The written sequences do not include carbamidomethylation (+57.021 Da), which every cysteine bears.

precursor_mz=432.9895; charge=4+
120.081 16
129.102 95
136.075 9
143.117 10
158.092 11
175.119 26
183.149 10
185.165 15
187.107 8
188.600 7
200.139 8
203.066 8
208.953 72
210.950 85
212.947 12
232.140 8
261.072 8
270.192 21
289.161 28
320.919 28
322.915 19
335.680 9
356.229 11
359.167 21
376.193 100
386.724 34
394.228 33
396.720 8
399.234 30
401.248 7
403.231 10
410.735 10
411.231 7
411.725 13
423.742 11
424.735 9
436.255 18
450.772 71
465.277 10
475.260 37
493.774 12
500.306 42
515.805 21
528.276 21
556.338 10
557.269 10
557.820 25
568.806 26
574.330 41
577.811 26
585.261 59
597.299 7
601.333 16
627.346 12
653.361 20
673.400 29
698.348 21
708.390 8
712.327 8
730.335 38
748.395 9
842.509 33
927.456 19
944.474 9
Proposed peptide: RLEESDVLQEARRK
Estimated confidence: firm
Also possible: none in contention
PTMs: none; Elemental formula: C71H125N25O25; Monoisotopic mass: 1727.9278 Da; Precursor error: +0.6 ppm; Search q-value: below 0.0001; Taxon: Homo sapiens; Measured neutral mass: 1727.929 Da
Peak assignments: y1-H2O 129.102 | y7^2 450.772 | y8^2 500.306 | b6 730.335 | y6^2 394.228 | b3 399.234 | y9^2 557.820 | b4 528.276 | b2 270.192 | y10^2 601.333 | b6-H2O 712.327 | b5-H2O 597.299
Another precursor seems to contribute: SDRPELTGAKVVVSGGR/4 at m/z 432.74, with y1 175.119 | b2 203.066 | y2 232.140 | y3 289.161 | b3 359.167 | y4 376.193 | y5 475.260 | y6 574.330 | b5 585.261 | y7 673.400 | b6 698.348 | b9 927.456

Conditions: Species listed for the study: Homo sapiens and Mus musculus. Digested with trypsin. Instrument: Q Exactive.